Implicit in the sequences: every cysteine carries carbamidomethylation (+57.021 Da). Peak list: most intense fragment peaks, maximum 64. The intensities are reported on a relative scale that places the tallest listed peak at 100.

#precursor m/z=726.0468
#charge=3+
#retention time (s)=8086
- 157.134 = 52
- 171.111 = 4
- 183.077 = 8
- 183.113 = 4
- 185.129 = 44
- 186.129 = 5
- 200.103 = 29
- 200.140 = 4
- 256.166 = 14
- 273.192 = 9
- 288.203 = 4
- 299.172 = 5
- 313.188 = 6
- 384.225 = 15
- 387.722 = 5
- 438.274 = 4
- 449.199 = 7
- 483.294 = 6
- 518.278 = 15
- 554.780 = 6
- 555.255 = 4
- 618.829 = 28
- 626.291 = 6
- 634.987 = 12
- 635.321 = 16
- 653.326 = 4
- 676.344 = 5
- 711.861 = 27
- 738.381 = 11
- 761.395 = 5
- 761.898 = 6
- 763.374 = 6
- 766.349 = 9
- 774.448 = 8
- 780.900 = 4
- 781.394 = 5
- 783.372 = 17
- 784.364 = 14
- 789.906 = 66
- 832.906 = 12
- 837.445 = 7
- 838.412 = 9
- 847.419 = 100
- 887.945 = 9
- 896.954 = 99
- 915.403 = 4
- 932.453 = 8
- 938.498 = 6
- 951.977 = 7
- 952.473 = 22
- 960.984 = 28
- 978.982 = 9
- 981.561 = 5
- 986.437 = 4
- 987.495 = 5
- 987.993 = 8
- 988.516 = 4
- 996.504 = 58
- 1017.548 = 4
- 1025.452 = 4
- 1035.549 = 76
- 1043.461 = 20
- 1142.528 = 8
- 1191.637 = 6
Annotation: 387.722 is y5 2+ | 618.829 is y9 2+ | 676.344 is y10 2+ +D | 711.861 is y11 2+ +A | 761.395 is y12 2+ +V | 789.906 is y13 2+ +G | 847.419 is y14 2+ +D | 896.954 is y15 2+ +V | 960.984 is y16 2+ +Q | 996.504 is y17 2+ +A | 185.129 is b2 +AL | 256.166 is b3 +A | 384.225 is b4 +Q | 483.294 is b5 +V | 780.900 is y13-H2O 2+ | 781.394 is y13-NH3 2+ | 838.412 is y14-H2O 2+ | 887.945 is y15-H2O 2+ | 951.977 is y16-H2O 2+ | 952.473 is y16-NH3 2+ | 987.495 is y17-H2O 2+ | 987.993 is y17-NH3 2+ | 157.134 is a2 | 200.103 is internal-AQ | 299.172 is internal-AQV | 313.188 is internal-LAQ | 761.898 is y12 2+ iso1
Proposed peptide: ALAQVDGVADFTVDRWERK - 99%
Modifications: none | Molecular formula: C96H150N28O30 | Error: +5.2 ppm | Backbone bonds with an ion: 10 of 18 | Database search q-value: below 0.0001 | Protein: Oxygen-dependent coproporphyrinogen-III oxidase, mitochondrial (Cpox, P36552) | Protein positions: 155-173 | Precursor neutral mass: 2175.119 Da | Order taken from the database: A1-L2, F11-D14, R15-K19

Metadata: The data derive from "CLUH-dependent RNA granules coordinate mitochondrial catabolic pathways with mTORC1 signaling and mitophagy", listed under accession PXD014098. The sample was taken from Mus musculus. Recorded for this sample: material: primary hepatocytes; genotype: liver-specific Cluh knockout. Enzyme: trypsin. Instrument: Q Exactive (fragmentation by HCD).